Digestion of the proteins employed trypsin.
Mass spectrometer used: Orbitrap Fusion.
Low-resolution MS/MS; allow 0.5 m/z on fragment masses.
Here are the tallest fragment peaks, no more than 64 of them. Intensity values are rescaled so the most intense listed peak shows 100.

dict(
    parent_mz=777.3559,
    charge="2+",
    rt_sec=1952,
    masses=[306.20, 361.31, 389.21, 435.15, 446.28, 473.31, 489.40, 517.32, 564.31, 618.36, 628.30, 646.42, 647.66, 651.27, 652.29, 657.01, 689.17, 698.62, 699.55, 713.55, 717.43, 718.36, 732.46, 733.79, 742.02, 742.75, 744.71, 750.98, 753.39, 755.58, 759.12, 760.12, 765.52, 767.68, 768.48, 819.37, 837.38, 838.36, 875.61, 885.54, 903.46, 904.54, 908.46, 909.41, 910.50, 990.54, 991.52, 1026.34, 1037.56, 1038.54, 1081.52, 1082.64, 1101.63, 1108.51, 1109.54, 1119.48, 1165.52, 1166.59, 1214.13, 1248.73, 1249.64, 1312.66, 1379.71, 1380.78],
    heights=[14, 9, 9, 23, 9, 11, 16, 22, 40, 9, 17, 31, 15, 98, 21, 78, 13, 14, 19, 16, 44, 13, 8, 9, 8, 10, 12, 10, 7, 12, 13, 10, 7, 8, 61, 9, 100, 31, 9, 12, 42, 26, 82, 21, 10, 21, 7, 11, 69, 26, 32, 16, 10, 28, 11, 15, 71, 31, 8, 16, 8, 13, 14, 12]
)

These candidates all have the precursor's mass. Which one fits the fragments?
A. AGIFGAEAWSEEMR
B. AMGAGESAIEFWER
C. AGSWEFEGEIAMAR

A
b and y ions matched to peaks: 23 for A, 6 for B and 3 for C.

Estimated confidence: 99%
Annotation: 306.20 [y2], 435.15 [y3], 564.31 [y4], 651.27 [y5], 837.38 [y6], 908.46 [y7], 1037.56 [y8], 1108.51 [y9], 1165.52 [y10], 1312.66 [y11], 657.01 [y11++], 713.55 [y12++], 742.02 [y13++], 389.21 [b4], 446.28 [b5], 517.32 [b6], 646.42 [b7], 717.43 [b8], 903.46 [b9], 990.54 [b10], 1119.48 [b11], 1248.73 [b12], 1379.71 [b13], 819.37 [y6-H2O], 628.30 [b7-H2O], 885.54 [b9-H2O], 1101.63 [b11-H2O], 361.31 [a4], 489.40 [a6], 618.36 [a7], 768.48 [p-H2O++], 652.29 [y5 isotope], 718.36 [b8 isotope], 838.36 [y6 isotope], 904.54 [b9 isotope], 909.41 [y7 isotope], 991.52 [b10 isotope], 1038.54 [y8 isotope], 1109.54 [y9 isotope], 1166.59 [y10 isotope], 1249.64 [b12 isotope], 1380.78 [b13 isotope]